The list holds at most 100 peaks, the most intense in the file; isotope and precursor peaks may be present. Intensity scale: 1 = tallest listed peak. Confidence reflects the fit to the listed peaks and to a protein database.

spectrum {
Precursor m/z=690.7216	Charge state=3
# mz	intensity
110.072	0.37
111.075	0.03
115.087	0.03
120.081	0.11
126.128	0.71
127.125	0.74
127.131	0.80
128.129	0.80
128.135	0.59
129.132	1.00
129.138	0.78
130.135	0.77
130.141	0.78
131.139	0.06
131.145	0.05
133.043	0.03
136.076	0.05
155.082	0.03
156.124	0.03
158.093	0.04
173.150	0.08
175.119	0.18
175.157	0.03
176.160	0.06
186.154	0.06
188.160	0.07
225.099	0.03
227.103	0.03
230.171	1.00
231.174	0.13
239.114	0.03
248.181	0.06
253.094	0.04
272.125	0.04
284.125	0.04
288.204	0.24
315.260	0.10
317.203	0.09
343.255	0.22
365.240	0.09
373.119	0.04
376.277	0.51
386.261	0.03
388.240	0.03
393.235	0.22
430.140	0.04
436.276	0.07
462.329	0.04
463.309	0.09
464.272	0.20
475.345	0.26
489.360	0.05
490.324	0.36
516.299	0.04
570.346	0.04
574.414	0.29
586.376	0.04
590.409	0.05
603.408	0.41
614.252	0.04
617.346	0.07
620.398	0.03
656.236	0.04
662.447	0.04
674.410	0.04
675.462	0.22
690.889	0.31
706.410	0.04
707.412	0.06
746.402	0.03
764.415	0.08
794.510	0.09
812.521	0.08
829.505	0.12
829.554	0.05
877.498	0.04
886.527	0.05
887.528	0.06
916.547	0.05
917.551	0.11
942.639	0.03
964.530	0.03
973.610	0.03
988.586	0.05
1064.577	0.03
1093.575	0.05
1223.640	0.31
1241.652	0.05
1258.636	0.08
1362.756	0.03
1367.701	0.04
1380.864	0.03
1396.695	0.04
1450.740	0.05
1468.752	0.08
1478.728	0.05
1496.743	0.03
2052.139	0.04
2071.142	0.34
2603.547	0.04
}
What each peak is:
376.277	y_1
475.345	y_2
574.414	y_3
675.462	y_4
812.521	y_5
1241.652	y_9
343.255	b_1
490.324	b_2
603.408	b_3
829.505	b_5
886.527	b_6
1258.636	b_9
1496.743	b_11
794.510	y_5-H2O
1223.640	y_9-H2O
1478.728	b_11-H2O
315.260	a_1
462.329	a_2
1468.752	a_11
155.082	internal GP
225.099	internal DH-CO
227.103	internal PE
239.114	internal HT
253.094	internal DH
284.125	internal PEG
373.119	internal PC(+57.02)D
430.140	internal GPC(+57.02)D
656.236	internal PEGPC(+57.02)D
110.072	H immonium
120.081	F immonium
133.043	C(cam) immonium
230.171	whole tag
126.128	tag reporter
127.125	tag reporter
127.131	tag reporter
128.129	tag reporter
128.135	tag reporter
129.132	tag reporter
129.138	tag reporter
130.135	tag reporter
130.141	tag reporter
131.139	tag reporter
131.145	tag reporter
111.075	H immonium+i
231.174	whole tag+i
Candidates:
#1 (+229.16)-LFLPEGPC(+57.02)DHTVVK(+229.16) - very strong
Modifications: a TMT 6/10/11-plex tag on the N-terminus, carbamidomethylation on C8 and a TMT 6/10/11-plex tag on K14
Calculated monoisotopic mass: 2069.1385 Da
Error: +2.1 ppm
Share of listed intensity explained: 76%
Backbone bonds with an ion: 10 of 13
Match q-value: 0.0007
From protein: Superkiller complex protein 2 (SKIC2, Q15477)
Precursor neutral mass: 2069.143 Da
Order not fixed by the main ion series: P4-E5, P7-D9

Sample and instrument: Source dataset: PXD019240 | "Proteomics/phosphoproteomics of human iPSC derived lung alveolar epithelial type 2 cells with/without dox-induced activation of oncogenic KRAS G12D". Taxon: Homo sapiens. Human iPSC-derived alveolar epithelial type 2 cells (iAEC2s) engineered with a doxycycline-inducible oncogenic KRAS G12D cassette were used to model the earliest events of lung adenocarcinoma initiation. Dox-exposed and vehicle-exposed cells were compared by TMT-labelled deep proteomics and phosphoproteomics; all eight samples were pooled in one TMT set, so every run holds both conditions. Conditions of this sample: strain: iPSC line with NKX2-1 GFP and SFTPC tdTomato reporters; material: iPSC-derived alveolar epithelial type 2 cells; genotype: doxycycline-inducible KRAS G12D in AAVS1; extract: whole proteome; tmt mix: doxycycline vs vehicle. Protein digestion was performed with trypsin. The instrument in this experiment was Q Exactive HF-X. Fragment peaks have been charge-reduced to 1+ wherever their charge could be determined.